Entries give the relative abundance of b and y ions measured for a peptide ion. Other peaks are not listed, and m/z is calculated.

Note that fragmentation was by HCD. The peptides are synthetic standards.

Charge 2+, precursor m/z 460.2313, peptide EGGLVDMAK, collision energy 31
147.113 40 y1+
187.071 25 b2+
218.150 38 y2+
244.093 8 b3+
282.147 4 y5++
338.689 4 y6++
349.190 20 y3+
357.177 3 b4+
464.217 73 y4+
563.286 100 y5+
676.370 11 y6+
702.313 1 b7+
733.391 23 y7+
790.413 12 y8+

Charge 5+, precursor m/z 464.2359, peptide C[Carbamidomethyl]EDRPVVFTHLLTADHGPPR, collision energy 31
175.119 25 y1+
213.627 8 y4++
272.172 15 y2+
281.108 5 b4++
282.156 44 y5++
290.081 12 b2+
329.634 7 b5++
339.670 9 y6++
369.224 42 y3+
375.188 15 y7++
379.169 10 b6++
405.219 41 y11+++
414.529 8 b10+++
425.712 34 y8++
426.246 100 y4+
428.703 7 b7++
438.902 22 y12+++
452.224 12 b11+++
482.254 55 y9++
487.925 26 y13+++
502.237 16 b8++
520.948 15 y14+++
523.601 5 b13+++
538.796 43 y10++
547.280 1 b14+++
552.761 6 b9++
553.970 1 y15+++
561.209 4 b4+
563.305 21 y5+
585.623 8 b15+++
586.321 6 y16+++
607.325 11 y11++
621.290 4 b10++
650.316 3 b17+++
657.849 10 y12++
658.261 1 b5+
677.832 3 b11++
678.332 11 y6+
749.369 9 y7+
757.330 8 b6+
780.918 3 y14++
784.898 1 b13++
820.417 8 b14++
830.452 2 y15++
850.417 16 y8+
856.398 4 b7+
963.501 8 y9+
1003.467 6 b8+
1076.585 3 y10+
1104.514 7 b9+
1241.573 1 b10+

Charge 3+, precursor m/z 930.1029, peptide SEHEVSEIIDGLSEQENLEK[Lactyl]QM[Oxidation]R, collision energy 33
175.119 100 y1+
450.213 48 y3+
483.183 57 b4+
582.252 65 b5+
650.329 47 y4+
779.372 67 y5+
798.326 73 b7+
911.411 76 b8+
1024.495 34 b9+
1196.543 49 b11+

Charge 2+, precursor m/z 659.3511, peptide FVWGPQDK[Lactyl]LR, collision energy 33
175.119 36 y1+
247.144 14 b2+
288.203 9 y2+
414.732 45 y6++
443.243 8 y7++
488.319 14 y3+
536.283 10 y8++
603.346 21 y4+
731.405 11 y5+
828.457 58 y6+
885.479 100 y7+
1071.558 68 y8+
1170.627 3 y9+

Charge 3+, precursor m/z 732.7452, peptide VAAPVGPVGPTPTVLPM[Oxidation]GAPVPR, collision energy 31
171.113 67 b2+
175.119 65 y1+
186.124 7 y3++
242.150 51 b3+
272.172 26 y2+
339.203 7 b4+
420.723 94 y8++
438.271 8 b5+
468.293 25 y4+
495.293 12 b6+
539.330 2 y5+
577.324 2 y11++
596.352 32 y6+
625.850 3 y12++
676.374 1 y13++
691.414 17 b8+
743.387 6 y7+
748.435 4 b9+
840.440 100 y8+
845.488 1 b10+
851.471 4 y17++
929.516 3 y19++
953.524 11 y9+
1043.588 2 b12+
1052.592 4 y10+
1144.636 1 b13+
1243.704 6 b14+
1356.789 5 b15+

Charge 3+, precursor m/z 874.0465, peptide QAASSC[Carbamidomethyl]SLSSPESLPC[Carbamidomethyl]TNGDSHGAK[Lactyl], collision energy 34
110.071 19 y1++
200.103 10 b2+
271.140 3 b3+
286.145 27 y5++
358.172 7 b4+
445.204 14 b5+
559.730 6 y10++
608.257 55 y11++
958.422 2 y9+
1118.453 21 y10+
1137.474 6 b22++
1201.503 5 b24++
1215.506 100 y11+